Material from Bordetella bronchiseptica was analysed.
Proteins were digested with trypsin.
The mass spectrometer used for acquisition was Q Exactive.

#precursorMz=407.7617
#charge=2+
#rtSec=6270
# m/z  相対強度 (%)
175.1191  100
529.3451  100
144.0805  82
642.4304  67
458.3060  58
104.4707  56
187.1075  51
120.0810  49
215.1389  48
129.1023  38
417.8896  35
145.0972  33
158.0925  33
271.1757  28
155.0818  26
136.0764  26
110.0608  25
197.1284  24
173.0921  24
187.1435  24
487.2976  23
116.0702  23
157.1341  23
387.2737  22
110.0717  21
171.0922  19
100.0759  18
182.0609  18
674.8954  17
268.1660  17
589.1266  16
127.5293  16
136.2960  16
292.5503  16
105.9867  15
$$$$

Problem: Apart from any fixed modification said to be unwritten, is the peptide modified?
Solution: No reportable modification.

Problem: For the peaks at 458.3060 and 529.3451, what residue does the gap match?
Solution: Taking the difference yields 71.0391, in agreement with alanine (A), residue mass 71.0371.

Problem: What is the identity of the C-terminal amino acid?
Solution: Arginine, i.e. R.

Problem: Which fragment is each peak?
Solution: y1 (175.1191), y3 (387.2737), y4 (458.3060), y5 (529.3451), y6 (642.4304), b2 (173.0921), y1-NH3 (158.0925), y2-NH3 (271.1757), b2-H2O (155.0818), b3-H2O (268.1660), a2 (145.0972), internal TL-CO (187.1435), internal TL-H2O (197.1284), internal TL (215.1389)

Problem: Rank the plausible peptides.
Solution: ATLAAVLR
Probability: 99%

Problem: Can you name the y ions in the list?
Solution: y1, y3, y4, y5 and y6.

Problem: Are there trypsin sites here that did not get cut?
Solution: No, none.

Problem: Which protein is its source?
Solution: Molybdopterin-binding domain protein (L490_3797, A0ABR4RC32), residues 53 to 60.

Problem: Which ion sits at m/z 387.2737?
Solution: Assignment for m/z 387.2737: y3, i.e. the last 3 residues (VLR), charge 1+.